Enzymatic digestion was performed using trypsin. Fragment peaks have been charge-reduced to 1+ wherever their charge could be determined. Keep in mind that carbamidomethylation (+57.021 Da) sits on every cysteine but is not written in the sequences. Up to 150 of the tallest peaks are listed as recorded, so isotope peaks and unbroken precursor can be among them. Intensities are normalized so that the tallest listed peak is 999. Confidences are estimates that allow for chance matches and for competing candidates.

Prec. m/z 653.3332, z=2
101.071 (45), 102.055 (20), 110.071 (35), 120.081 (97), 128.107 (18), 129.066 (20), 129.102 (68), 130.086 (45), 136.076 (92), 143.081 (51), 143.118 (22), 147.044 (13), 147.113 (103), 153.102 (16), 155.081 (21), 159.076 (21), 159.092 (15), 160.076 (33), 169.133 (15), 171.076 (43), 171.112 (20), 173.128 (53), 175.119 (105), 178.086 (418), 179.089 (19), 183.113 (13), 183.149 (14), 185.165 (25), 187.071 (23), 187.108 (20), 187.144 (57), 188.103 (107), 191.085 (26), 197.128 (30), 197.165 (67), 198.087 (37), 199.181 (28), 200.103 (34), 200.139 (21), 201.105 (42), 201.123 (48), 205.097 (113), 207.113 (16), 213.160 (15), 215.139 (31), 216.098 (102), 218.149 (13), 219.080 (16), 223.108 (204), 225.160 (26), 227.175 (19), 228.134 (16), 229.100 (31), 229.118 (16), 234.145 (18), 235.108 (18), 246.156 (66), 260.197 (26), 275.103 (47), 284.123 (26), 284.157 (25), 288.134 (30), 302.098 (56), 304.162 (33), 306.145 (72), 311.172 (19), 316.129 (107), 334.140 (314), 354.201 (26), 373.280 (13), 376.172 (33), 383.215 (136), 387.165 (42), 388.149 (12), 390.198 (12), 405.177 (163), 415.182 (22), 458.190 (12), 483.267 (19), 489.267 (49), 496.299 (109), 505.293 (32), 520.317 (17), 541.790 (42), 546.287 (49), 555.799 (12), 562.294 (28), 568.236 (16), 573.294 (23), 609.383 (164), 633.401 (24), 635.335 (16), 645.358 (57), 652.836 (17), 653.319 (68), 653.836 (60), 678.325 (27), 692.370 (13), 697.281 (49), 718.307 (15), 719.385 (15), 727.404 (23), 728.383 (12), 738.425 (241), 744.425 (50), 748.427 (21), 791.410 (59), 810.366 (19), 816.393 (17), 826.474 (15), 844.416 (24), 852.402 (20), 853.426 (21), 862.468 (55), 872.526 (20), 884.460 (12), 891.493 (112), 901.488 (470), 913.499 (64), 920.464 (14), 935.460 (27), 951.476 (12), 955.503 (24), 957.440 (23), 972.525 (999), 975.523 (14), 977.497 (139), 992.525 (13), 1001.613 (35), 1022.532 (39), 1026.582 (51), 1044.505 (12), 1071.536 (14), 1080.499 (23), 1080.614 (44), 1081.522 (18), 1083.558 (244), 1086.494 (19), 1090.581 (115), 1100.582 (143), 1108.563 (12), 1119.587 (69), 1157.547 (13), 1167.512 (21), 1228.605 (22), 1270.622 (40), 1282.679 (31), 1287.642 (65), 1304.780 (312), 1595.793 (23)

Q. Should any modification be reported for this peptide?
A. Yes, as follows: acetylation on the N-terminus.

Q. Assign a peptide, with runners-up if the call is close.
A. {"(ac)-YQAYELIHAR": "85%"}

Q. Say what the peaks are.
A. immonium Q at 101.071, immonium E at 102.055, immonium H at 110.071, immonium Y at 136.076, y1 at 175.119, a1 at 178.086, a1 iso1 at 179.089, internal LI-CO at 199.181, internal QA at 200.103, internal AY-CO at 207.113, internal LI at 227.175, internal AY at 235.108, y2 at 246.156, a2 at 306.145, b2-H2O at 316.129, b2 at 334.140, y3 at 383.215, b3-H2O at 387.165, b3-NH3 at 388.149, b3 at 405.177, y4 at 496.299, y9-H2O 2+ at 541.790, b4 at 568.236, y5 at 609.383, b5 at 697.281, y6 at 738.425, b6 at 810.366, y7-NH3 at 884.460, y7 at 901.488, y8-NH3 at 955.503, y8 at 972.525, y9-NH3 at 1083.558, y9 at 1100.582